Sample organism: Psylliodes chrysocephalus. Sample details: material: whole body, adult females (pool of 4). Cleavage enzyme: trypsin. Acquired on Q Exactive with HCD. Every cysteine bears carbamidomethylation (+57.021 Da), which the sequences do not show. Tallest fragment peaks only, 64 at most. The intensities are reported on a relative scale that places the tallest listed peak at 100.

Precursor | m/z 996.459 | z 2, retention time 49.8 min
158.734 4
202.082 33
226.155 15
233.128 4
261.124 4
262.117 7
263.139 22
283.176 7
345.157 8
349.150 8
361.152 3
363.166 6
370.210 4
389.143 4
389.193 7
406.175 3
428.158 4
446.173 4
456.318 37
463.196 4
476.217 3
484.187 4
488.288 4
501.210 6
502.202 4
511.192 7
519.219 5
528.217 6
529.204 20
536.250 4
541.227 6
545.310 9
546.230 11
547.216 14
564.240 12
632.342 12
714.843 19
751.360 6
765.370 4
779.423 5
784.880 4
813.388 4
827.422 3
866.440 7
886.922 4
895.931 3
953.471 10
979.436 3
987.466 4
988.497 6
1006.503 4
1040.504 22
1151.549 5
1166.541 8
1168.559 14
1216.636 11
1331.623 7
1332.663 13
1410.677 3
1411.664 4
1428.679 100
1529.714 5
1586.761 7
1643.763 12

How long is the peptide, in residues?
19 residues long.

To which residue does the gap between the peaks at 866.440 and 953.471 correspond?
For a gap of 87.031, the match is serine (S), with residue mass 87.032.

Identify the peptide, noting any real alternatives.
SNFGGTPYQSSSFSGPKPF
Chance of being right: 99%
Other candidates: none

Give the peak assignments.
202.082 (b2) | 226.155 (int PK) | 233.128 (int PY-CO) | 261.124 (int PY) | 262.117 (int NF) | 263.139 (y2) | 283.176 (int GPK) | 349.150 (b3) | 363.166 (int FGGT) | 370.210 (int SGPK) | 389.143 (b4-NH3) | 406.175 (b4) | 446.173 (b5-NH3) | 463.196 (b5) | 476.217 (int PYQS) | 488.288 (y4) | 536.250 (a6) | 545.310 (y5) | 546.230 (b6-H2O) | 547.216 (b6-NH3) | 564.240 (b6) | 632.342 (y6) | 714.843 (y13²⁺) | 765.370 (y14²⁺) | 784.880 (y15-H2O²⁺) | 813.388 (y16-H2O²⁺) | 866.440 (y8) | 886.922 (y17-H2O²⁺) | 895.931 (y17²⁺) | 953.471 (y9) | 987.466 (precursor-H2O²⁺) | 1040.504 (y10) | 1151.549 (y11-NH3) | 1168.559 (y11) | 1331.623 (y12) | 1410.677 (y13-H2O) | 1411.664 (y13-NH3) | 1428.679 (y13) | 1529.714 (y14) | 1586.761 (y15) | 1643.763 (y16)

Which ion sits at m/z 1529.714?
m/z 1529.714 is assigned as y14, that is, the last 14 residues (TPYQSSSFSGPKPF), charge 1+.